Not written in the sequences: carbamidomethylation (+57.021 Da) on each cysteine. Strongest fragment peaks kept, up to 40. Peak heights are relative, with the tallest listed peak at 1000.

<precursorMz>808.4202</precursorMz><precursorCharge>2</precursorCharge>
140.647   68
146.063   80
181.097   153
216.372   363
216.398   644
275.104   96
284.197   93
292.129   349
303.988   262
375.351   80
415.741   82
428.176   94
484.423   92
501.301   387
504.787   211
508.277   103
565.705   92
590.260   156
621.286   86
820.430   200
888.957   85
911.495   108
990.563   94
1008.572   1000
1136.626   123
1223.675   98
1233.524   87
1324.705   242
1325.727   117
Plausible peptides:
1. YQTSGAPPDVVPSGLK	high
Modifications: none; Elemental formula: C72H114N18O24; Monoisotopic mass: 1614.8253 Da; Precursor mass error: +0.3 ppm; Backbone bonds with an ion: 4 of 15; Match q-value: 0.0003; From protein: Neural cell adhesion molecule L1 (nfasca, A0AB32U331); Protein positions: 736-751; Taxon: Danio rerio; Measured neutral mass: 1614.826 Da
Ions assigned: 501.301: y5, 1008.572: y10, 504.787: y10++, 1136.626: y12, 1324.705: y14, 292.129: b2, 990.563: y10-H2O, 275.104: b2-NH3, 590.260: b6-H2O, 508.277: PPDVV internal

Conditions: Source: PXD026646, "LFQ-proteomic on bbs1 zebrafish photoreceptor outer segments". Species: Danio rerio. Protein cleavage by trypsin. MS/MS on Q Exactive HF, fragmentation by HCD.